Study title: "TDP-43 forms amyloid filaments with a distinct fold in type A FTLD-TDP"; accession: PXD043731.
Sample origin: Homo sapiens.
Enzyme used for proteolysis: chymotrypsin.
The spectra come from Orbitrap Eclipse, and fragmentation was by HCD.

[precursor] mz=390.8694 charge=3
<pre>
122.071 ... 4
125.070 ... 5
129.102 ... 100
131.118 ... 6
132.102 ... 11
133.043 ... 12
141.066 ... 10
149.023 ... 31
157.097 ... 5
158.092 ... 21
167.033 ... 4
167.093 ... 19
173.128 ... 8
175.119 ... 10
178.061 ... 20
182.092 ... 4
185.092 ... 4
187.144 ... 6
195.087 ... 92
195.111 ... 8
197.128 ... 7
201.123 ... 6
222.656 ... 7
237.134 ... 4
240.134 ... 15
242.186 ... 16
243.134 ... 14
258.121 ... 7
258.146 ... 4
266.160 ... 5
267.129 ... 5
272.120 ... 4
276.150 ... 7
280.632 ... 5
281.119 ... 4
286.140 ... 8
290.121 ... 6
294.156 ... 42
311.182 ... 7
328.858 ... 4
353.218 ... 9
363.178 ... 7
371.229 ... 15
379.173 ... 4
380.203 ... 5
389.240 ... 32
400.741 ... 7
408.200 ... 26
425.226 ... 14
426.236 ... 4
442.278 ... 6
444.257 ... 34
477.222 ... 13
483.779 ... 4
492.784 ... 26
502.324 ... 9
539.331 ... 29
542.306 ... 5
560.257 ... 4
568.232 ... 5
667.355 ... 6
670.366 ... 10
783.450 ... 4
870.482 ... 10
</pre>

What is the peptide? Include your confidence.
GHVNC[+57.0215]TIKEL
P(correct): 99%

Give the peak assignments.
  132.102 y1
  133.043 imm. C(cam)
  167.093 a2
  195.087 b2
  243.134 y2-18
  266.160 a3
  294.156 b3
  371.229 y3-18
  380.203 a4
  389.240 y3
  408.200 b4
  502.324 y4
  568.232 b5